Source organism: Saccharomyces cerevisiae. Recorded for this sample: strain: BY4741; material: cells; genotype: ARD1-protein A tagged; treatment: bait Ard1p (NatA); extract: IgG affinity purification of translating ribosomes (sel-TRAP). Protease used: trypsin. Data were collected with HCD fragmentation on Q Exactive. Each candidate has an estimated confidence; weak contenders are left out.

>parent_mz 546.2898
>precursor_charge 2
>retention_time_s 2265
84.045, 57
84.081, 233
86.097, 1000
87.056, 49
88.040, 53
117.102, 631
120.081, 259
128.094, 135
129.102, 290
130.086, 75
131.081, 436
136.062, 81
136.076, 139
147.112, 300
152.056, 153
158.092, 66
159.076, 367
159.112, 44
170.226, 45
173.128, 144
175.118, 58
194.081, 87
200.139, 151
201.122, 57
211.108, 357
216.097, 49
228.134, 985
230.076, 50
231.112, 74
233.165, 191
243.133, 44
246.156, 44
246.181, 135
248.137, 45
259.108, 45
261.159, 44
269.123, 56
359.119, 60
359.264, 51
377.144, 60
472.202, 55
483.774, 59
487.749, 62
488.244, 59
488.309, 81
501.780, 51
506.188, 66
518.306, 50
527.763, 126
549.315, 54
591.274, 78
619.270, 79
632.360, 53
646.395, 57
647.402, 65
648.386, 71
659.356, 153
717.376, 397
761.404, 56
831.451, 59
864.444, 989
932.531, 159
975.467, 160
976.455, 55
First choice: VQFGGDEIVK
Confidence in the match: secure, 99%
PTMs: none | Chemical formula: C49H78N12O16 | Error: -0.8 ppm | Backbone bonds with an ion: 6 of 9 | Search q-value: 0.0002 | Protein's organism: Saccharomyces cerevisiae | Precursor neutral mass: 1090.565 Da
Peak annotations: y1+ at 147.112, y2+ at 246.181, y3+ at 359.264, y4+ at 488.309, y7+ at 717.376, y8+ at 864.444, b2+ at 228.134, y1-H2O+ at 129.102, y1-NH3+ at 130.086, y9-NH3+ at 975.467, y9-H2O++ at 487.749, y9-NH3++ at 488.244, b2-NH3+ at 211.108, a2+ at 200.139, internal GGD at 230.076, internal EI at 243.133, internal GGDE at 359.119, internal FGGD at 377.144, imm E-H2O at 84.045, imm K-NH3 at 84.081, imm L/I at 86.097, imm D at 88.040, imm F at 120.081